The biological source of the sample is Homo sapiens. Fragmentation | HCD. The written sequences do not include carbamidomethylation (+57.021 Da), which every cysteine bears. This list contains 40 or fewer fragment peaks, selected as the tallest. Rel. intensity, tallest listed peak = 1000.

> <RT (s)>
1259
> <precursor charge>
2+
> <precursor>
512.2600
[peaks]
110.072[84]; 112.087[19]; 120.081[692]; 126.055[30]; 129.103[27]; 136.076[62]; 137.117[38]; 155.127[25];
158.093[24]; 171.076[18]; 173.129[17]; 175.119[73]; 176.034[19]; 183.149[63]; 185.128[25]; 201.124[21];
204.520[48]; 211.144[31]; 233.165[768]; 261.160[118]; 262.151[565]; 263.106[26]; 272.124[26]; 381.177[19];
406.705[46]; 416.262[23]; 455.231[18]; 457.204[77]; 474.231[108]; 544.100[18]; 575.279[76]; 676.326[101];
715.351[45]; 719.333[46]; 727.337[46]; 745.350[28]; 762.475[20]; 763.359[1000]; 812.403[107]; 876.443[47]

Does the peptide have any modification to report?
None.

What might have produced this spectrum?
FISTTPDSR (very high)

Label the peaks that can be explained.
{"175.119": "y1", "262.151": "y2", "474.231": "y4", "575.279": "y5", "676.326": "y6", "763.359": "y7", "876.443": "y8", "261.160": "b2", "158.093": "y1-NH3", "457.204": "y4-NH3", "745.350": "y7-H2O", "233.165": "a2", "173.129": "IS-CO internal", "201.124": "IS internal", "112.087": "imm(R-NH3)", "120.081": "imm(F)"}

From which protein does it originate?
Cytosolic phospholipase A2 (PLA2G4A, P47712), residues 49 to 57.

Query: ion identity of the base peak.
m/z 763.359 is y7: the last 7 residues (STTPDSR), charge 1+.

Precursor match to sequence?
Expected m/z 512.2589; deviation +2.1 ppm.

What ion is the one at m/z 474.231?
That's y4 at m/z 474.231, in other words the last 4 residues (PDSR), charge 1+.